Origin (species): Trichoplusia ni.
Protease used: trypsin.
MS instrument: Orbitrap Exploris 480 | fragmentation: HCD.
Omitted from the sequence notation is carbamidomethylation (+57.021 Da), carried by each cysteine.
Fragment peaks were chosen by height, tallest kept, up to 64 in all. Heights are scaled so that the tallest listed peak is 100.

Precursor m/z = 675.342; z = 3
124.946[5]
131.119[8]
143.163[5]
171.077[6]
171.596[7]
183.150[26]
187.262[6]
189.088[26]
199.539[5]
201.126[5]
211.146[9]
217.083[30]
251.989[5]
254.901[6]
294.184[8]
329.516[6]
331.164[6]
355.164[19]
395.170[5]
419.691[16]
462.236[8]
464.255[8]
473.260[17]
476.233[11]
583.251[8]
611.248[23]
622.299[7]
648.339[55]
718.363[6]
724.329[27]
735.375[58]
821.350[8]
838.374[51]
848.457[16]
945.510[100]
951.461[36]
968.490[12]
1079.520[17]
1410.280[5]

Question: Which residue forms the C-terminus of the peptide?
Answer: Lysine (K).

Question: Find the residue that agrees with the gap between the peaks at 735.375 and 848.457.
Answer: Gap: 113.082 | Match: leucine or isoleucine (L/I) | Residue mass: 113.084

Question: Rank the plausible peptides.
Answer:
1. SEEQHINLQPLSPEQFK (0.99)

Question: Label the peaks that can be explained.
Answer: y8 945.510, y6 735.375, y5 648.339, b7 838.374, b8 951.461, b2 217.083, b6 724.329, internal PL-CO 183.150, a2 189.088, b5 611.248, internal PEQ 355.164, b9 1079.520, y8++ 473.260, y7 848.457, b7++ 419.691, b8++ 476.233, internal PL 211.146, y8-H2O++ 464.255, y2 294.184, b7-NH3 821.350, a5 583.251, internal EQH 395.170, internal LS 201.126

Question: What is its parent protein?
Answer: Hypoxia up-regulated protein 1 (LOC113508064, A0A7E5X2D5), residues 633 to 649 (other genes whose proteins hold it: 1).